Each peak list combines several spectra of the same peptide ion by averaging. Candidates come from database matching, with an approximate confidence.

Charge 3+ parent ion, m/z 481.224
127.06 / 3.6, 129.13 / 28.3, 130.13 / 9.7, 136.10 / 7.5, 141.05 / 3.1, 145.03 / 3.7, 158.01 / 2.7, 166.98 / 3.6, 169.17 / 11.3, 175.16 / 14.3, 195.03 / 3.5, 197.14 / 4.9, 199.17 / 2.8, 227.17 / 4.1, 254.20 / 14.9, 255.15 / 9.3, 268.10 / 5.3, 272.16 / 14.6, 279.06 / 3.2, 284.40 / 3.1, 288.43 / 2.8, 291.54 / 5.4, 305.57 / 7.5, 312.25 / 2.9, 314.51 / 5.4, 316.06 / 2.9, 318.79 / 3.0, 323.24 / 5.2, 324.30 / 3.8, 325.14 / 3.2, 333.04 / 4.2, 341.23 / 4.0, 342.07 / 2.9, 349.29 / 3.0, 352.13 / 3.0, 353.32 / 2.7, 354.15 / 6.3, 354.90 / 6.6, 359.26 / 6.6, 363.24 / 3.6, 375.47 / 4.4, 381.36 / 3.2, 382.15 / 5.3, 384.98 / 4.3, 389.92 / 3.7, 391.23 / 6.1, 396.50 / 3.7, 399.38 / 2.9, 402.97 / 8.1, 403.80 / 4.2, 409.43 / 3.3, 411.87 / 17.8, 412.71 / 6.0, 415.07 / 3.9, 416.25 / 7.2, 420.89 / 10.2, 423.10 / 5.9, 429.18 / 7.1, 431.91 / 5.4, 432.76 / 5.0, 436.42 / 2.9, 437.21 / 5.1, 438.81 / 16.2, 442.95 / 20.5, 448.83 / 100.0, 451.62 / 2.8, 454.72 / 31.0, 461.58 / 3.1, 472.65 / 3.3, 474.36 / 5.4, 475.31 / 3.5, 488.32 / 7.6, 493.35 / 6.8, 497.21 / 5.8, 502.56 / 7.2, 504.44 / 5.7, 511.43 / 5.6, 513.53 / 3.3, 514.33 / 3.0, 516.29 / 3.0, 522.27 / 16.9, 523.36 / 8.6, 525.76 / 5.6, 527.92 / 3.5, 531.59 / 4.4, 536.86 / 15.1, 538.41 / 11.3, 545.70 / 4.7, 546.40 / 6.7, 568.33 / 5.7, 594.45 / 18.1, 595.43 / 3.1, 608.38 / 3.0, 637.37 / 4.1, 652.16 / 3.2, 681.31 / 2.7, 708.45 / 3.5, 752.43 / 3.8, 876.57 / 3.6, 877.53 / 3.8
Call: RPS[Phospho]LRDDYSPR
How sure: 99%
Explained intensity: 42%
Ions assigned: 129.13: a1+; 136.10: immonium Y; 175.16: y1+; 254.20: b2+; 272.16: y2+; 323.24: b3-H3PO4+; 354.15: b6-H3PO4++; 359.26: y3+; 411.87: b7-H3PO4++; 448.83: parent-H3PO4+++; 454.72: y7++; 493.35: b8-H3PO4++; 522.27: y4+; 536.86: b9-H3PO4++; 594.45: y10-H3PO4++; 637.37: y5+

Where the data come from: Taxonomy: Zea mays. Fragmentation was carried out by HCD. Fragment tolerance: 0.5 m/z.